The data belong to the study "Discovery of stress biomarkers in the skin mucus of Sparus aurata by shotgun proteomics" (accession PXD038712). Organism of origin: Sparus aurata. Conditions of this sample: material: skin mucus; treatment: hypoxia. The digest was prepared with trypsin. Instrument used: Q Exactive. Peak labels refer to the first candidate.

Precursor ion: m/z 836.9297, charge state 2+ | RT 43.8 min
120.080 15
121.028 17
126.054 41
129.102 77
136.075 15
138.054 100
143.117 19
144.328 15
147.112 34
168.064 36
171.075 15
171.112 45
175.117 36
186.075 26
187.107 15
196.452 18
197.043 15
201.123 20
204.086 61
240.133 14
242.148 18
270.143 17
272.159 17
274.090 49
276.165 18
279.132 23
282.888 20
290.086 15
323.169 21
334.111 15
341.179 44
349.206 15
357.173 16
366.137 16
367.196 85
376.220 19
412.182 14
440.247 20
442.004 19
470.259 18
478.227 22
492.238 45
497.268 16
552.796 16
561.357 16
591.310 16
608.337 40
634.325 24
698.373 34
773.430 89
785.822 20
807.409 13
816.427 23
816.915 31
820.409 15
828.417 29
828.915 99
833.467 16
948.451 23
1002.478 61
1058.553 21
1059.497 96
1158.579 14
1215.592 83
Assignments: 147.11 y1+ +K; 492.24 y5+; 591.31 y6+ +V; 1002.48 y10+; 1059.50 y11+ +G; 1158.58 y12+ +V; 1215.59 y13+ +G; 171.11 b2+ +AV; 272.16 b3+ +T; 129.10 y1-H2O+; 341.18 b4-H2O+; 440.25 b5-H2O+; 497.27 b6-H2O+; 143.12 a2+; 828.42 precursor-NH3++; 412.18 int(PANE)
Best hit: AVTSVGVGPANEVSGSNK [very high]
Monoisotopic mass: 1671.8428 Da | Error: +1.2 ppm | Source protein: Uncharacterized LOC115597384 (LOC115597384, A0A671XKX3) | Residues: 584-601 | Protein's organism: Sparus aurata | Precursor neutral mass: 1671.845 Da | Residues whose order the peaks leave open: A1-V2, S4-V5, P9-E12, S14-N17